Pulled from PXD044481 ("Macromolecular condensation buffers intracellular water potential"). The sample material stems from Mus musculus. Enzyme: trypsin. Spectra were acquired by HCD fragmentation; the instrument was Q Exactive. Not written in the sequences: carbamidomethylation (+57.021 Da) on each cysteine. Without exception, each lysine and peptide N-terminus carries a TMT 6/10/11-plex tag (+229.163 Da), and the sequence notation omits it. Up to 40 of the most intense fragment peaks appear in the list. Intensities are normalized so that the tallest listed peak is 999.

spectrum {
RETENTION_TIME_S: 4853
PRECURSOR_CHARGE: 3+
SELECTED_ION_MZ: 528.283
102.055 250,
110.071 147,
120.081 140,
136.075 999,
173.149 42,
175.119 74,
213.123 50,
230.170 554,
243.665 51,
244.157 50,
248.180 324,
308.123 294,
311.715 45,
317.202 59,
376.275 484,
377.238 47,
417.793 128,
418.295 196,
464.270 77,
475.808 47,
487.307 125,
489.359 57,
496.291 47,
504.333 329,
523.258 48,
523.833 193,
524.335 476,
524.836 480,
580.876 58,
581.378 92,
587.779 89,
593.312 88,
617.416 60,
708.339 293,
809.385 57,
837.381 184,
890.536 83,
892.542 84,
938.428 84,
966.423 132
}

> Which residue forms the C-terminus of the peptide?
Lysine [K].

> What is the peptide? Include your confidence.
#1 SFEDEEIQK: 99%

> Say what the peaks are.
E immonium (102.055), F immonium (120.081), intact tag (230.170), y2-NH3++ (244.157), b1+ (317.202), y1+ (376.275), b2+ (464.270), y2-NH3+ (487.307), y2+ (504.333), b3+ (593.312), y3+ (617.416), b4+ (708.339), a5+ (809.385), b5+ (837.381), a6+ (938.428), b6+ (966.423)

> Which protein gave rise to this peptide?
A-kinase anchor protein 8 (Akap8, Q9DBR0), residues 396 to 404.